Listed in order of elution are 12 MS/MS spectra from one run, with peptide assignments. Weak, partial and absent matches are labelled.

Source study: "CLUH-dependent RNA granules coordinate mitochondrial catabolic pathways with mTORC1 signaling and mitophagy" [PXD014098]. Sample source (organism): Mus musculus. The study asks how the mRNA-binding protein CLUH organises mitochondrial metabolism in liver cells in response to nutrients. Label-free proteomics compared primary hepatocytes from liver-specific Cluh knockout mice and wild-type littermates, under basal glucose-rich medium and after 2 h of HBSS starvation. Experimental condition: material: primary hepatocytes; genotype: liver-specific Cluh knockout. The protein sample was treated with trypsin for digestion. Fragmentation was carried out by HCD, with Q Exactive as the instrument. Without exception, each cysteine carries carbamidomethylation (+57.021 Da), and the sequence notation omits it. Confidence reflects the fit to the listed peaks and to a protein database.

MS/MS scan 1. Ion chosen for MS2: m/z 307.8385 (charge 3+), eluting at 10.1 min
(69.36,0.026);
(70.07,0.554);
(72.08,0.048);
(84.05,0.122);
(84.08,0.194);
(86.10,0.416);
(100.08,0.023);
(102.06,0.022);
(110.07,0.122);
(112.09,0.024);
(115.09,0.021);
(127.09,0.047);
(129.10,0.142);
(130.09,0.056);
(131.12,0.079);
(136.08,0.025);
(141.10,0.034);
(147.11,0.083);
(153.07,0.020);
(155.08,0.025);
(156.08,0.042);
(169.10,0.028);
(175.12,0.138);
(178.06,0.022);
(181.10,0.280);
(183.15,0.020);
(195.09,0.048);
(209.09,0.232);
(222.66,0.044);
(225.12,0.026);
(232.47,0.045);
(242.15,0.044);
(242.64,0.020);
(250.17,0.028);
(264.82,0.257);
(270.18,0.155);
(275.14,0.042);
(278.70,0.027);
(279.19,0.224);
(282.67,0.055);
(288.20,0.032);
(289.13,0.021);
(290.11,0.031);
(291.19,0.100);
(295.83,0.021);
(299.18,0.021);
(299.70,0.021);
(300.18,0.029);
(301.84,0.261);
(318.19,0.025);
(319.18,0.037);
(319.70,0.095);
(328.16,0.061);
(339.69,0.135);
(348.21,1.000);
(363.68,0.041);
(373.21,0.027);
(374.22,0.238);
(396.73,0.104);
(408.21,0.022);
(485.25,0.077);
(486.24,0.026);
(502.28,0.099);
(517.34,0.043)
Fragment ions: 175.12 (y1), 288.20 (y2), 222.66 (y3²⁺), 291.19 (y4²⁺), 319.70 (y5²⁺), 348.21 (y6²⁺), 232.47 (y6³⁺), 396.73 (y7²⁺), 264.82 (y7³⁺), 282.67 (y4-NH3²⁺), 339.69 (y6-NH3²⁺), 209.09 (b2-H2O), 102.06 (a1), 301.84 (p-H2O³⁺), 127.09 (int. PG-CO), 155.08 (int. PG), 195.09 (int. GH), 408.21 (int. GGHR), 70.07 (immonium P), 84.05 (immonium E-H2O), 86.10 (immonium L/I), 110.07 (immonium H), 112.09 (immonium R-NH3)
Likeliest peptide: EPGGHRIR
Conf.: almost certain, 98%
Mods: none
Formula: C38H64N16O11
Calculated mass: 920.4940 Da
Source protein: Fatty acid synthase (Fasn, P19096)
Location: 1456-1463

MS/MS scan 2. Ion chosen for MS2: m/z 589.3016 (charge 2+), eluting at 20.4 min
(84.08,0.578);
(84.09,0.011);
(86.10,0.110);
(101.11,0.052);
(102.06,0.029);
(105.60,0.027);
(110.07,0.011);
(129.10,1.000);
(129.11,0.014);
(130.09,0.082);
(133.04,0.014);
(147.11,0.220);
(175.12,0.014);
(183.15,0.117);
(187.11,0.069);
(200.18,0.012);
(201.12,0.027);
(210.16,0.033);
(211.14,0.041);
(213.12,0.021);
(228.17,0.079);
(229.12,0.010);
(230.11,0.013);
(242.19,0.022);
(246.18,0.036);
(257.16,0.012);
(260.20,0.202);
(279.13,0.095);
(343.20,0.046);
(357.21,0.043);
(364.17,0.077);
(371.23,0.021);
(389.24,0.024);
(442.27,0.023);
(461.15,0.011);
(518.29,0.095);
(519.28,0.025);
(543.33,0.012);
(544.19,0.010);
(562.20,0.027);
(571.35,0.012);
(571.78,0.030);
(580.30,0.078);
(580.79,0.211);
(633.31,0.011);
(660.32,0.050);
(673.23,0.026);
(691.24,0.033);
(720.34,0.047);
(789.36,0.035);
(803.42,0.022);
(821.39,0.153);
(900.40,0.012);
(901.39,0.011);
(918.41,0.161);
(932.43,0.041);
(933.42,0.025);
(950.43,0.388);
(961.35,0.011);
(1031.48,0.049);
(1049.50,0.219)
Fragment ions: no assignments
Likeliest peptide: unknown

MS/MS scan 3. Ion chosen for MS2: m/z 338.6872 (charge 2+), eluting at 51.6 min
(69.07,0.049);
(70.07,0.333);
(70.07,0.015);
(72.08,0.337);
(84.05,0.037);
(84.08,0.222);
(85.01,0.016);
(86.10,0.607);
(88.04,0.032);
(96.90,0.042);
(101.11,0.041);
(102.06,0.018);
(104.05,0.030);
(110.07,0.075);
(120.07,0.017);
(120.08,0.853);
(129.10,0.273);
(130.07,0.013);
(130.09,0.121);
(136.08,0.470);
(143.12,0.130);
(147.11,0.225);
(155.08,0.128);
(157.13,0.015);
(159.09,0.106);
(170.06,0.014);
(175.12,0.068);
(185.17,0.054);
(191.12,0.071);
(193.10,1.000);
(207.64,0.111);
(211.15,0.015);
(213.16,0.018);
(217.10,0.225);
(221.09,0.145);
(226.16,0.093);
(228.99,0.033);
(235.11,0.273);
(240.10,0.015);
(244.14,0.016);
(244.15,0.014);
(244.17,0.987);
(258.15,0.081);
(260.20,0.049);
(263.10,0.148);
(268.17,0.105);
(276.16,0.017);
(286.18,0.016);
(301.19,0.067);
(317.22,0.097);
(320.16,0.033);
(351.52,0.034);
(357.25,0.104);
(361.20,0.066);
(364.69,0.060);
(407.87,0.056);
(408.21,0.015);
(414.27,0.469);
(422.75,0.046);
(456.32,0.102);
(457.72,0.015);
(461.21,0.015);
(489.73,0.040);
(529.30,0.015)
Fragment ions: no assignments
Likeliest peptide: none found

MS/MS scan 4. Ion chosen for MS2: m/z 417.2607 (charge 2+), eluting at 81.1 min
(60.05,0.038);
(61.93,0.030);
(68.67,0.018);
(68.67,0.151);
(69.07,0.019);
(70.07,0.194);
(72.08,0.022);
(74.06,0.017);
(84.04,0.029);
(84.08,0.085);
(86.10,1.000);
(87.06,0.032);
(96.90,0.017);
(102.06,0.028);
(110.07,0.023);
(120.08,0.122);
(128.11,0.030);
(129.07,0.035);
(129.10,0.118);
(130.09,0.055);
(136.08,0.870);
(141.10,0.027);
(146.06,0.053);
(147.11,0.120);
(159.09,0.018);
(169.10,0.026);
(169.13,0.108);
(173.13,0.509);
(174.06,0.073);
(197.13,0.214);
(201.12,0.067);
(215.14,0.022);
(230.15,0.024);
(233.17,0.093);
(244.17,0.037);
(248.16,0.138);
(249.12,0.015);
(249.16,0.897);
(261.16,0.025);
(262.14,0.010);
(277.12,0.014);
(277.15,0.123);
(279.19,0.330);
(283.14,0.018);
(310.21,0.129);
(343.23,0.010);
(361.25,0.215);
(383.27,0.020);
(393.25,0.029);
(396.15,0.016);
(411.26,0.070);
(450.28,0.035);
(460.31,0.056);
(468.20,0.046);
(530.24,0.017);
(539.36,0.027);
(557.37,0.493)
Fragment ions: 147.11 (y1), 248.16 (y2), 361.25 (y3), 460.31 (y4), 557.37 (y5), 279.19 (y5²⁺), 277.15 (b2), 129.10 (y1-H2O), 130.09 (y1-NH3), 230.15 (y2-H2O), 343.23 (y3-H2O), 539.36 (y5-H2O), 249.16 (a2), 169.13 (int. PV-CO), 197.13 (int. PV), 215.14 (int. LT), 310.21 (int. PVL), 411.26 (int. PVLT), 70.07 (immonium P), 72.08 (immonium V), 74.06 (immonium T), 84.08 (immonium K-NH3), 86.10 (immonium L/I), 136.08 (immonium Y)
Likeliest peptide: LYPVLTK
Conf.: more likely than not, 80%

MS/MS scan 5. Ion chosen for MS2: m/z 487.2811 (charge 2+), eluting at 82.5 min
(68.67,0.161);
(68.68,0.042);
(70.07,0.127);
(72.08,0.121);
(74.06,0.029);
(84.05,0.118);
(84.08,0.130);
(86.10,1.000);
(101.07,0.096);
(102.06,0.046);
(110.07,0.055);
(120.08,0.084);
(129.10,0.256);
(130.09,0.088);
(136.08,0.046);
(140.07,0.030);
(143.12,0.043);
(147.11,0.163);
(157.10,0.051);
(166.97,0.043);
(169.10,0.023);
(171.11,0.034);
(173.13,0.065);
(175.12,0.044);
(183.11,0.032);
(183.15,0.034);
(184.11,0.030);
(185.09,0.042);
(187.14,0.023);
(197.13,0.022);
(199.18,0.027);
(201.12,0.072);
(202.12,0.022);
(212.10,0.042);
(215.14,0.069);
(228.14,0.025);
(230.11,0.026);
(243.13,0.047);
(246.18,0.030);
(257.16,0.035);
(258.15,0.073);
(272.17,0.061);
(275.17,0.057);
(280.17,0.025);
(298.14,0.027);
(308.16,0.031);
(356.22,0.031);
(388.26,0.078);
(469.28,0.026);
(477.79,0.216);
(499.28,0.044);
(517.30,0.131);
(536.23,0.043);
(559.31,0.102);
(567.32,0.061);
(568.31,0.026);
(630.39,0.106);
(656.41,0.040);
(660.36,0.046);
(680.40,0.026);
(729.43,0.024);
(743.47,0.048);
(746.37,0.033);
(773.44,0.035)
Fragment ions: 147.11 (y1), 246.18 (y2), 559.31 (y5), 660.36 (y6), 773.44 (y7), 201.12 (b2), 129.10 (y1-H2O), 130.09 (y1-NH3), 183.11 (b2-H2O), 173.13 (a2), 70.07 (immonium P), 72.08 (immonium V), 74.06 (immonium T), 84.08 (immonium K-NH3), 86.10 (immonium L/I)
Likeliest peptide: LSLTPTDVK
Conf.: more likely than not, 70%

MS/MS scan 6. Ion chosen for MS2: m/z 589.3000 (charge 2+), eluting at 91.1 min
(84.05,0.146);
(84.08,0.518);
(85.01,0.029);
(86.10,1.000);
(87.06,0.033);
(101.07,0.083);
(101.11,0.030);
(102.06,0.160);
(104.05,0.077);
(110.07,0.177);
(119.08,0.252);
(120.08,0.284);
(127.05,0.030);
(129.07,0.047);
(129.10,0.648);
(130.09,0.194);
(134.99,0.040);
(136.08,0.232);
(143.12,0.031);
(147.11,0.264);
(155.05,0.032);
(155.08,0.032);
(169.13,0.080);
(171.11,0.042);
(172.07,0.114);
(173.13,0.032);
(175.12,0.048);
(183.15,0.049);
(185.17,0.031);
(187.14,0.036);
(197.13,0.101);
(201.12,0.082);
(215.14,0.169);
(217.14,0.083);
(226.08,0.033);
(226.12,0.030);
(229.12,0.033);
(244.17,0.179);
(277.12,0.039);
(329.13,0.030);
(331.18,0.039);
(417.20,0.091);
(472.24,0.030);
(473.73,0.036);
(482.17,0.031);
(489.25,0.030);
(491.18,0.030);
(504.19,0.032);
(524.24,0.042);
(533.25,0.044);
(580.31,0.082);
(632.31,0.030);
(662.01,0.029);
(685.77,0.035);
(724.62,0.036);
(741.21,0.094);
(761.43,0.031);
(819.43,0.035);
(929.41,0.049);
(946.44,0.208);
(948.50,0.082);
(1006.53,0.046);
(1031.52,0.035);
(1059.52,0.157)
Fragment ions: no assignments
Likeliest peptide: no confident match

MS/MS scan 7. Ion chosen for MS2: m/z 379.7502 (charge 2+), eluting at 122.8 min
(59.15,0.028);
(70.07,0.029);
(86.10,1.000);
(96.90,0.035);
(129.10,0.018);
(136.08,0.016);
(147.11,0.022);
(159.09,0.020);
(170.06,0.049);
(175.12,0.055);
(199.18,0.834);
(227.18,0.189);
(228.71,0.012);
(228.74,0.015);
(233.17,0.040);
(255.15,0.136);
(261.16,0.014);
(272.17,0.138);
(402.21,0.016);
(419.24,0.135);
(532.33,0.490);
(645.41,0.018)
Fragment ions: no assignments
Likeliest peptide: unknown

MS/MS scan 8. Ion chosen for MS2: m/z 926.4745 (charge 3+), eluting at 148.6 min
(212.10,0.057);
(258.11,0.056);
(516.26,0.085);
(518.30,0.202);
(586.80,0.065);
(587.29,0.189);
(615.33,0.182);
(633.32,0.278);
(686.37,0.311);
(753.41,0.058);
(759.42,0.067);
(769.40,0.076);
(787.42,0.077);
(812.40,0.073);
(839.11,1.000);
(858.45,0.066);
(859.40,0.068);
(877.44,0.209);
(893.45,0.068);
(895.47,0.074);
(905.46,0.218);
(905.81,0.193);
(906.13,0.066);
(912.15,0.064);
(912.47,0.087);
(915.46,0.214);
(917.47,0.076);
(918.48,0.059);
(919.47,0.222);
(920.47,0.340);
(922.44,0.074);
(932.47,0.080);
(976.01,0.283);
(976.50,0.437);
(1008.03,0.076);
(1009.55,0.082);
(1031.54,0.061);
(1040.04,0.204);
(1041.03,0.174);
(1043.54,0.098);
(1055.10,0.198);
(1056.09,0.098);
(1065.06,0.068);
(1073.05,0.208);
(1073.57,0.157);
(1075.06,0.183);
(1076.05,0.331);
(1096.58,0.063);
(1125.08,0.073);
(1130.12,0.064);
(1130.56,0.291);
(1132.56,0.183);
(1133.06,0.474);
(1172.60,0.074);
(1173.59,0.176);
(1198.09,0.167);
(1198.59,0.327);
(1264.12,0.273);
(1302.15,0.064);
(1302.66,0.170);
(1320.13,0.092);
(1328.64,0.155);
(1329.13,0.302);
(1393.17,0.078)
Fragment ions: no assignments
Likeliest peptide: none found

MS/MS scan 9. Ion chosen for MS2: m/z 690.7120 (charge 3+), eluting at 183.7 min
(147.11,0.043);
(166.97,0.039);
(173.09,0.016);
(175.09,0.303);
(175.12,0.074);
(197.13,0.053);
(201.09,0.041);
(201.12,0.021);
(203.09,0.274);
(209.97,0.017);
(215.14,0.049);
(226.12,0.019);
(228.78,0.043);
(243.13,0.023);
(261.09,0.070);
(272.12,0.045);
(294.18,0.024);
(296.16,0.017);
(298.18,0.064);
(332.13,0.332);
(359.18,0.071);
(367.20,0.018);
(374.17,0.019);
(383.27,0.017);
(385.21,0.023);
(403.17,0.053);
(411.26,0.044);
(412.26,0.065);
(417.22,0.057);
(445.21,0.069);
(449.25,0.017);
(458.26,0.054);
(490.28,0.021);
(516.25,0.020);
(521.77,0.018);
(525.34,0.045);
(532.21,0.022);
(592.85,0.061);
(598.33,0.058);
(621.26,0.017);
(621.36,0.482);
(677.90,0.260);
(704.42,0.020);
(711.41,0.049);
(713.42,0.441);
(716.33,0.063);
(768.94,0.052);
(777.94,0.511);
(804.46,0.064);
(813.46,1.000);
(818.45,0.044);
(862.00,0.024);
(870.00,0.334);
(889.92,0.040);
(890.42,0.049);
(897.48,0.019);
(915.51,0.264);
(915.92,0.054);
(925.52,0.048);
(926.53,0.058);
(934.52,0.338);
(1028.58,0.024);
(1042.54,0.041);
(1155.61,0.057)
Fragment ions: no assignments
Likeliest peptide: not identified

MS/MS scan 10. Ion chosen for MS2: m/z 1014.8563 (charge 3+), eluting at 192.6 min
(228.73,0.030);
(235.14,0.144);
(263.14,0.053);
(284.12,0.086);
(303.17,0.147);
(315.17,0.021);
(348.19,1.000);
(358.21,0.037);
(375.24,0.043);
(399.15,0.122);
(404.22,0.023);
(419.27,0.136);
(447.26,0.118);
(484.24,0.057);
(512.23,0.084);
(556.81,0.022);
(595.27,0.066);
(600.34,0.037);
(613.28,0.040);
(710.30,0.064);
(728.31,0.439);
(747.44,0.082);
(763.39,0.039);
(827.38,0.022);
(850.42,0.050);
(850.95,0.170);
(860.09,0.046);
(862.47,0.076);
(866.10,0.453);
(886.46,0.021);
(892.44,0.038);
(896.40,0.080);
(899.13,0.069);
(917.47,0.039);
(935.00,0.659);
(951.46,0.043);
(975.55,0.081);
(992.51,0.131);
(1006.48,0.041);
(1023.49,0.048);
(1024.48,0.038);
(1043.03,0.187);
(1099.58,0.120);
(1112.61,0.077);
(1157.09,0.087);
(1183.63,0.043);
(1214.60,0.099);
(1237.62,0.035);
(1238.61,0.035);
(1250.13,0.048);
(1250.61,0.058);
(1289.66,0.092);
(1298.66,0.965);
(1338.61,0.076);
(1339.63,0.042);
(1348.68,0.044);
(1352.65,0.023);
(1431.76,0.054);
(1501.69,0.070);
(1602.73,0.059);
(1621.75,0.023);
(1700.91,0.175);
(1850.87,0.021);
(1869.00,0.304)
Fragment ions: no assignments
Likeliest peptide: none found

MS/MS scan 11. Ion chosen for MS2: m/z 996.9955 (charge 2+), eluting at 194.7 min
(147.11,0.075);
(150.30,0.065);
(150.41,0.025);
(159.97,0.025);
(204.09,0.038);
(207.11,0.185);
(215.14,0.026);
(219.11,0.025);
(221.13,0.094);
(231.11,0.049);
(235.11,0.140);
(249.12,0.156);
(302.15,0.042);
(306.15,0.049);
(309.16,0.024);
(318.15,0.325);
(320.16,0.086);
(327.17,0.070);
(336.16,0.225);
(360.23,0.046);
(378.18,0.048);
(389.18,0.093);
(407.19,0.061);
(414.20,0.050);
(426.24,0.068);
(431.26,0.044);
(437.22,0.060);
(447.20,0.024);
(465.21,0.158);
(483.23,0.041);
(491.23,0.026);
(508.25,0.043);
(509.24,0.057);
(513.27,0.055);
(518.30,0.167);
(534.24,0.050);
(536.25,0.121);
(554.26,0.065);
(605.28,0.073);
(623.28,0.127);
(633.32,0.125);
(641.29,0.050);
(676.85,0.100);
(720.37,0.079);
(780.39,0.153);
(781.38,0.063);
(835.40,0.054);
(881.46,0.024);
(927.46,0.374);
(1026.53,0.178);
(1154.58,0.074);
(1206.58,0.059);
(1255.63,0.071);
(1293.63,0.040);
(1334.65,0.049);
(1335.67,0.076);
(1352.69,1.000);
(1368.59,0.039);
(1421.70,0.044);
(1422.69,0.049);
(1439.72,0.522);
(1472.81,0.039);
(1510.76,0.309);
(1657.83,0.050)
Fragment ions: 147.11 (y1), 1352.69 (y13), 676.85 (y13²⁺), 1439.72 (y14), 720.37 (y14²⁺), 235.11 (b2), 306.15 (b3), 407.19 (b4), 554.26 (b5), 641.29 (b6), 1335.67 (y13-NH3), 1421.70 (y14-H2O), 1422.69 (y14-NH3), 389.18 (b4-H2O), 536.25 (b5-H2O), 623.28 (b6-H2O), 508.25 (b9-H2O²⁺), 207.11 (a2), 219.11 (int. FA), 221.13 (int. TF-CO), 231.11 (int. TF-H2O), 249.12 (int. TF), 302.15 (int. FAT-H2O), 318.15 (int. TFS-H2O), 320.16 (int. FAT), 336.16 (int. TFS)
Likeliest peptide: SFATFSYKTNGGAFPQAAK
Conf.: less likely, 25%
Other possibilities: SFATSFYKTNGGAFPQAAK [less likely, 5%]
These differ by one swap of neighbours.

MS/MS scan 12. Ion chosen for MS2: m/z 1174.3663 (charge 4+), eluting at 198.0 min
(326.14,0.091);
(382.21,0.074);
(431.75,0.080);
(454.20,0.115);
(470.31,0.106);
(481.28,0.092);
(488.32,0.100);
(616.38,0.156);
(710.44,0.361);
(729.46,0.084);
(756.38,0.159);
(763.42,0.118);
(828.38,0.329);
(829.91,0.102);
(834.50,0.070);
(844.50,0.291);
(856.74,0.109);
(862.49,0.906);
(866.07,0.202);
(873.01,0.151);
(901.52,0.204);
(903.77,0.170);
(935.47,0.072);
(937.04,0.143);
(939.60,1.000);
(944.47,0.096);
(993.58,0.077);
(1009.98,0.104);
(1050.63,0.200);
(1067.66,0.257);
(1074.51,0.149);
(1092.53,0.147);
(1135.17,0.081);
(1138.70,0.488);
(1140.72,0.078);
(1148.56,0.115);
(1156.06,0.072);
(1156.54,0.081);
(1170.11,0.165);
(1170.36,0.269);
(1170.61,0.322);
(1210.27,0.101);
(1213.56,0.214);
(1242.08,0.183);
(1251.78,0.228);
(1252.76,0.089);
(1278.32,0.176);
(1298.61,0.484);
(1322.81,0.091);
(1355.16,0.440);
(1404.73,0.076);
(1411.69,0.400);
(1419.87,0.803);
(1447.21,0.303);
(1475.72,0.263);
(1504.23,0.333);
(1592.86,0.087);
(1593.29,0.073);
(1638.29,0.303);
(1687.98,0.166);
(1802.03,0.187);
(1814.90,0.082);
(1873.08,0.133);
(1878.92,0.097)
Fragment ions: no assignments
Likeliest peptide: no confident match